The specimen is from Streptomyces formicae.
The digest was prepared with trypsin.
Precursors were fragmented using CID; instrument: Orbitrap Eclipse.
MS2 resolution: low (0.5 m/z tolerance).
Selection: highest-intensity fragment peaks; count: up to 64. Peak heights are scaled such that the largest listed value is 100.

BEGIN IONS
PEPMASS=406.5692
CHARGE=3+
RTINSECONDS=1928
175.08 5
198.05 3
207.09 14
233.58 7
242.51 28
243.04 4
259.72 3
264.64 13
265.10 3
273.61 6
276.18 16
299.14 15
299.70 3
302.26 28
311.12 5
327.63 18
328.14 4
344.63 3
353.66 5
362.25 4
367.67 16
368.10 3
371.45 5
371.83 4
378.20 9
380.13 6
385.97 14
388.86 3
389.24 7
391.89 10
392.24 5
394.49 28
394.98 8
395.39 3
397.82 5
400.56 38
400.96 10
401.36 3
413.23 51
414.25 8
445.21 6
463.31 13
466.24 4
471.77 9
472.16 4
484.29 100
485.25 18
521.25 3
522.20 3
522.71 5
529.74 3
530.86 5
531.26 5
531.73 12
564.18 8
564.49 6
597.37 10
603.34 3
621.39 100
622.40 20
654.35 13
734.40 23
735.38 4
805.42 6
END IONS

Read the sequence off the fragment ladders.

Precursor record: m/z 406.5692 | charge 3+ | neutral mass 1216.686 Da.

The y ladder begins at 19.018 (water plus a proton) and is read from the C-terminus:
y1 175.08: +156.06 = R
y2 276.18: +101.10 = T
y3 413.23: +137.05 = H
y4 484.29: +71.06 = A
y5 597.37: +113.08 = L/I
y6 654.35: +56.98 = G
Between the last y ion and the whole peptide (MH+): 563.34 = maybe C(+57.02) + V, or M + Q, after taking off the terminal +304.21; order not shown

Stepping through the b ions from the N-terminus, beginning from a proton (1.007):
b1 362.25: +361.24 = G with the terminal +304.21
b2 463.31: +101.06 = T
b3 564.49: +101.18 = T
b4 621.39: +56.90 = G
b5 734.40: +113.01 = L/I
b6 805.42: +71.02 = A
Final b -> MH+ less water: 394.26 = a stretch of undetermined residues

The match is [+304.2071]-GTTGIAHTR (calculated mass 1216.685 Da). The ladders do not distinguish L from I.

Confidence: firm, 99%
Fragment matches: 175.08 = y1, 276.18 = y2, 413.23 = y3, 207.09 = y3^2, 484.29 = y4, 242.51 = y4^2, 597.37 = y5, 299.14 = y5^2, 654.35 = y6, 327.63 = y6^2, 378.20 = y7^2, 362.25 = b1, 463.31 = b2, 564.49 = b3, 621.39 = b4, 734.40 = b5, 367.67 = b5^2, 805.42 = b6, 471.77 = b7^2, 603.34 = b4-H2O, 302.26 = b4-H2O^2, 394.49 = b6-H2O^2, 400.56 = precursor-H2O^3, 414.25 = y3+i, 485.25 = y4+i, 622.40 = b4+i, 735.38 = b5+i